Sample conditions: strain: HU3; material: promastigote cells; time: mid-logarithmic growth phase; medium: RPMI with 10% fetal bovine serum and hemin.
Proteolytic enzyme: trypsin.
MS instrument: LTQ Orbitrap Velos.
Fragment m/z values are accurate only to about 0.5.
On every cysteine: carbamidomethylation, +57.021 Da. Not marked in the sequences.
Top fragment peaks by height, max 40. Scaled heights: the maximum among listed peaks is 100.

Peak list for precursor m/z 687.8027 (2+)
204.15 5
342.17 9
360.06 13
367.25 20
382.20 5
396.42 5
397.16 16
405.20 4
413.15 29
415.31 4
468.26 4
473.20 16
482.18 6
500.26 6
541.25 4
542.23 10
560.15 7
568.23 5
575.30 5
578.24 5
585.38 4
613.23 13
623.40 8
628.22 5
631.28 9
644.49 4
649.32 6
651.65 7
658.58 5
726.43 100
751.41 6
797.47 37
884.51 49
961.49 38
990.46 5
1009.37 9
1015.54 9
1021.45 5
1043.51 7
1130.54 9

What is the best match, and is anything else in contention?
EDDMSAPYVYGK 99%

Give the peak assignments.
204.15 (y2) | 342.17 (b3-H2O) | 360.06 (b3) | 367.25 (y3) | 473.20 (b4-H2O) | 560.15 (b5-H2O) | 578.24 (b5) | 623.40 (y11^2) | 631.28 (b6-H2O) | 649.32 (b6) | 726.43 (y6) | 797.47 (y7) | 884.51 (y8) | 990.46 (b9-H2O) | 1015.54 (y9) | 1130.54 (y10)

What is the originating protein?
Prolyl endopeptidase (CGC21_36940, A0A3Q8IGZ3), residues 96 to 107 (shared; other genes: 2).